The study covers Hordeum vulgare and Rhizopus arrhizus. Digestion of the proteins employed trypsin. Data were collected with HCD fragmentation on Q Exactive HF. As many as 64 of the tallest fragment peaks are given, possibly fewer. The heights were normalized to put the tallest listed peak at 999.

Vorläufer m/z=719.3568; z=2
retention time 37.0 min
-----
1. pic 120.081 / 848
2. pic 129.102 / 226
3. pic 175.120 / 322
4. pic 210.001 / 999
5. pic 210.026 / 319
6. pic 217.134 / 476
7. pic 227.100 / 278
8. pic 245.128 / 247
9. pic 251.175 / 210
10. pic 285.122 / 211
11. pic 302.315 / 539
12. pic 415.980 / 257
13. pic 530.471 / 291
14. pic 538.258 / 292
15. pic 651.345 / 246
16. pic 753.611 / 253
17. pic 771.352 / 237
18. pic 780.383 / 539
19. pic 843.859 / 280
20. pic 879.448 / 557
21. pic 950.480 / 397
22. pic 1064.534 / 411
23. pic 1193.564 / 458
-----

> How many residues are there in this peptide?
Length: 12 residues.

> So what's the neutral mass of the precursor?
The m/z less the proton mass (1.00728), all multiplied by 2, is 1436.699 Da.

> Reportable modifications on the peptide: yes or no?
No, nothing to report.

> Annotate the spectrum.
immonium F 120.081
y7 879.448
y6 780.383
a2 217.134
y10 1193.564
y9 1064.534
y8 950.480
y1 175.120
y4 538.258
int PE 227.100
b2 245.128
y5 651.345

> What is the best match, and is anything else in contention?
FPENAVELYAER (prob. 0.99)

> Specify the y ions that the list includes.
y1, y4, y5, y6, y7, y8, y9 and y10.

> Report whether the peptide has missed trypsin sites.
No, none.

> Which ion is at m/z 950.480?
At m/z 950.480 the ion is y8, which denotes the last 8 residues (AVELYAER), charge 1+.

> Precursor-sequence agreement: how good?
The expected m/z is 719.3541, making the error +3.8 ppm.